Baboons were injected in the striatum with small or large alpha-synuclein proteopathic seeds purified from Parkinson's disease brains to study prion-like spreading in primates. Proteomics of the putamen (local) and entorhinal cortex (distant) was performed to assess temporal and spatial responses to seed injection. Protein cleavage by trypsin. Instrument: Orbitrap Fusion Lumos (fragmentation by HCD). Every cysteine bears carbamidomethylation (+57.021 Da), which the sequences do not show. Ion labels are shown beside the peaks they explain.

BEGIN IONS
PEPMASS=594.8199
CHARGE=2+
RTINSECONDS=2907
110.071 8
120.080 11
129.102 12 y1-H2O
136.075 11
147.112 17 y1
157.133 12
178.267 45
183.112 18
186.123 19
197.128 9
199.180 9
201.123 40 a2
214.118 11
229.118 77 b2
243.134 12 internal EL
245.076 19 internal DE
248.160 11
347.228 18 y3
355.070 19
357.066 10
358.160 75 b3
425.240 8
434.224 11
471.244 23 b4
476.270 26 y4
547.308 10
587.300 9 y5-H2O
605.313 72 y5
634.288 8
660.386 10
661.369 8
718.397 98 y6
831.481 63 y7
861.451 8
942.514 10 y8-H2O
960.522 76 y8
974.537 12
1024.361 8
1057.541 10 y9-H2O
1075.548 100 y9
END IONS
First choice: IDELIEETVK (99%)
Modifications: none
Theoretical neutral mass: 1187.6285 Da
Precursor error: -2.8 ppm
Matched intensity: 73%
Bond coverage: 8 of 9
Order not shown by the fragments: T8-V9